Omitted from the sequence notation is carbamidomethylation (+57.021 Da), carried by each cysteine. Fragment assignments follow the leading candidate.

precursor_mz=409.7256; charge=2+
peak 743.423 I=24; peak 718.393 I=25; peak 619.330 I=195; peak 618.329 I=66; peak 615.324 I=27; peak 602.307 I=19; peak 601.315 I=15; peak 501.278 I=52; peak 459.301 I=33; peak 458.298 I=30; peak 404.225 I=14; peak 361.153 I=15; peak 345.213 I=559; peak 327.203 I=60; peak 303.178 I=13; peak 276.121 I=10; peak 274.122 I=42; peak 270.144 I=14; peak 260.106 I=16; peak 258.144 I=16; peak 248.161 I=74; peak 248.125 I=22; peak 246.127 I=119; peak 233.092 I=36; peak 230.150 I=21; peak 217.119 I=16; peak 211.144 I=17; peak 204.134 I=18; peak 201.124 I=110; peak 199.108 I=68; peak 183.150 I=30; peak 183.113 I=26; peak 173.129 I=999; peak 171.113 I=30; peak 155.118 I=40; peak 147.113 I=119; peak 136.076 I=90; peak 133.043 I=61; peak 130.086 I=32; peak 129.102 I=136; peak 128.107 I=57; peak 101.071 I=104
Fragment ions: 147.113 [y1 +K], 248.161 [y2 +T], 345.213 [y3 +P], 458.298 [y4 +I], 618.329 [y5 +C], 201.124 [b2 +TV], 361.153 [b3 +C], 129.102 [y1-H2O], 130.086 [y1-NH3], 230.150 [y2-H2O], 327.203 [y3-H2O], 183.113 [b2-H2O], 173.129 [a2], 171.113 [PT-CO internal], 183.150 [IP-CO internal], 199.108 [PT internal], 211.144 [IP internal], 246.127 [CI-CO internal], 260.106 [VC internal], 274.122 [CI internal], 133.043 [imm(C(cam))]
Best hit: TVCIPTK
How sure: 0.99
Modifications: only the fixed ones
Molecular formula: C35H63N9O11S
Monoisotopic mass: 817.4368 Da
Share of listed intensity explained: 76%
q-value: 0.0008
Protein: Uncharacterized protein (H312_01102, A0A059F3G4)
Residues: 208-214
Neutral mass: 817.437 Da
Residues the ladder does not order: T1-V2

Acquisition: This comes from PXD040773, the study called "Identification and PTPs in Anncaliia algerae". organism=Anncaliia algerae. The sample: material: purified polar tubes from germinated spores; extract: total extract: 2.5% SDS with 100 mM DTT. The digestion used trypsin. The instrument in this experiment was Q Exactive HF; ions were fragmented by HCD.